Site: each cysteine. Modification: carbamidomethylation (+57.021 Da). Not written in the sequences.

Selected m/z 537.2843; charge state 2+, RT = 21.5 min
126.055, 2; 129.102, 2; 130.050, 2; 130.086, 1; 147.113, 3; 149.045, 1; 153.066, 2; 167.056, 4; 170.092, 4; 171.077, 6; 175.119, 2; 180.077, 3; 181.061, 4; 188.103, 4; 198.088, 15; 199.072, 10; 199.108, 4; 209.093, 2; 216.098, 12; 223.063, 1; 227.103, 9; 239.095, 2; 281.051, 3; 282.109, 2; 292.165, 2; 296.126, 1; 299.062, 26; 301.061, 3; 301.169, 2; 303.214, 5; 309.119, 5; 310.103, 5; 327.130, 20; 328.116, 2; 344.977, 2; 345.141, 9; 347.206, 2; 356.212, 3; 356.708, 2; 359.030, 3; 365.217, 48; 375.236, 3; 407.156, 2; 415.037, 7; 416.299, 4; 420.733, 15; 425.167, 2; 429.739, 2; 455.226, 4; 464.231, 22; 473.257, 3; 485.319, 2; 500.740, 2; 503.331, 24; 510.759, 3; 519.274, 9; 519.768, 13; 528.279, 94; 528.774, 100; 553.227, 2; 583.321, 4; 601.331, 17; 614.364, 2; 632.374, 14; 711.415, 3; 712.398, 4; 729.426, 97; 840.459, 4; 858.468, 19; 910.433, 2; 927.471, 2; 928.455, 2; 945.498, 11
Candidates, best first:
* QSEPESIRK | 0.99
PTMs: none
Mass error: +2.6 ppm
Intensity explained: 79%
Protein's organism: Homo sapiens
Measured neutral mass: 1072.554 Da
Ion assignments: y1-H2O = 129.10, y1-NH3 = 130.09, y1 = 147.11, a2 = 188.10, b2-H2O = 198.09, b2-NH3 = 199.07, EP-CO internal = 199.11, EP-H2O internal = 209.09, b2 = 216.10, EP internal = 227.10, y2 = 303.21, b3-H2O = 327.13, b3-NH3 = 328.12, b3 = 345.14, y6-H2O^2+ = 356.21, y6^2+ = 365.22, y3 = 416.30, y7-H2O^2+ = 420.73, b4-NH3 = 425.17, y7^2+ = 429.74, b8-H2O^2+ = 455.23, b8^2+ = 464.23, y8^2+ = 473.26, y4-H2O = 485.32, y4 = 503.33, p-H2O^2+ = 528.28, p-NH3^2+ = 528.77, b5-H2O = 553.23, PESIR internal = 583.32, y5-H2O = 614.36, y5 = 632.37, y6-H2O = 711.42, y6-NH3 = 712.40, y6 = 729.43, y7-H2O = 840.46, y7 = 858.47, b8-NH3 = 910.43, y8 = 945.50

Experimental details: This sample is of Homo sapiens origin. The fragments were produced by HCD.